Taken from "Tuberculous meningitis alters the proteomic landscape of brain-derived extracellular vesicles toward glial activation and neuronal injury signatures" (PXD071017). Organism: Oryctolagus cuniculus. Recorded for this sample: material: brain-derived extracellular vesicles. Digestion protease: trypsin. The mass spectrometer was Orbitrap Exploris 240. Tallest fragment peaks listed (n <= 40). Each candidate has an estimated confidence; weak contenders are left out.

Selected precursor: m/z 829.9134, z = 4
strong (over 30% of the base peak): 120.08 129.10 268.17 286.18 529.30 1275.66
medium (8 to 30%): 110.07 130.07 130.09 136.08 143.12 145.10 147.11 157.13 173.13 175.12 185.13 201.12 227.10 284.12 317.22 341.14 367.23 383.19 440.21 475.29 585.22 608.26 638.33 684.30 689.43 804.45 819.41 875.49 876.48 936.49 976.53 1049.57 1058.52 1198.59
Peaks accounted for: {"147.11": "y1+", "475.29": "y4+", "689.43": "y6+", "804.45": "y7+", "875.49": "y8+", "976.53": "y9+", "129.10": "b2++", "1198.59": "b11+", "819.41": "b15++", "130.09": "y1-NH3+", "286.18": "y5-NH3++", "529.30": "y10-H2O++", "173.13": "internal SI-CO", "201.12": "internal SI", "227.10": "internal EP", "341.14": "internal PEN", "440.21": "internal PENV", "120.08": "imm(F)"}
Suggested sequence: KKEPVGDDESIPENVLNFDDVTADTLTNLK
Probability correct: 90%
Chemical formula: C143H230N36O54; Calculated mass: 3315.6358 Da; Explained intensity: 51%; Protein match: Serine--tRNA ligase, cytoplasmic (SARS1, P13642); Protein positions: 70-99; Order taken from the database: E3-I11, P12-V15, L16-V21, T25-L26, T27-L29